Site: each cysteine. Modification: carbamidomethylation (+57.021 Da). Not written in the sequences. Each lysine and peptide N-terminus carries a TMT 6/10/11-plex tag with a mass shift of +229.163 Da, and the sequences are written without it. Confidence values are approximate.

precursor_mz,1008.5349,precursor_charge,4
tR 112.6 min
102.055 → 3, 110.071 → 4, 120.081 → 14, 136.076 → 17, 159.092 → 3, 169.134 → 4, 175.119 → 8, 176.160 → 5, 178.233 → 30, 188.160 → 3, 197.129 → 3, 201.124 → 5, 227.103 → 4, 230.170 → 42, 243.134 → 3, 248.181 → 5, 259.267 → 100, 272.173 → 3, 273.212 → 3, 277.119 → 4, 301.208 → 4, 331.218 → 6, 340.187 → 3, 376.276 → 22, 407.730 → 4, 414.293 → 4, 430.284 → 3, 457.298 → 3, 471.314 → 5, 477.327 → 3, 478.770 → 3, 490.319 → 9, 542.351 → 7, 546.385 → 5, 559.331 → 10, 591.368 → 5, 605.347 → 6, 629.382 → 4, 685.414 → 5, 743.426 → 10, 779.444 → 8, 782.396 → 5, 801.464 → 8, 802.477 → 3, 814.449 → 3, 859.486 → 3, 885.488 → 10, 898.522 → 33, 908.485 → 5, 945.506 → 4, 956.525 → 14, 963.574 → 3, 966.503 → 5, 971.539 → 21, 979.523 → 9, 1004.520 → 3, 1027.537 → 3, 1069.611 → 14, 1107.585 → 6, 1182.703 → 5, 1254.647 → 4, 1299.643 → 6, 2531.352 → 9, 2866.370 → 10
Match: GGIIDEAALLEALENGHVAGAALDVFEVEPPVDNK, highly likely
Molecular formula: C174[13C]8H290N42[15N]2O58 | Precursor error: -5.0 ppm | Share of listed intensity explained: 35% | Bonds covered: 12 of 34 | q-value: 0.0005 | Organism: Bacillus subtilis | Order not fixed by the main ion series: G1-I3, I4-D5, E11-E29, P31-V32
Fragment annotation: 102.06 immonium E, 110.07 immonium H, 120.08 immonium F, 230.17 whole tag, 376.28 y1, 457.30 b3, 490.32 y2, 605.35 y3, 685.41 b5, 801.46 y5, 814.45 b6, 885.49 b7, 898.52 y6, 956.53 b8, 1069.61 b9, 1107.59 b21-NH3++, 1182.70 b10

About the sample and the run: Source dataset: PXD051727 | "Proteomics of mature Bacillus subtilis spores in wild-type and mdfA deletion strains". Organism: Bacillus subtilis PY79. Recorded for this sample: strain: PY79; material: mature spores; extract: high pH reversed-phase peptide fraction; fraction: 4. Proteins were digested with trypsin. Instrument of acquisition: Orbitrap Fusion.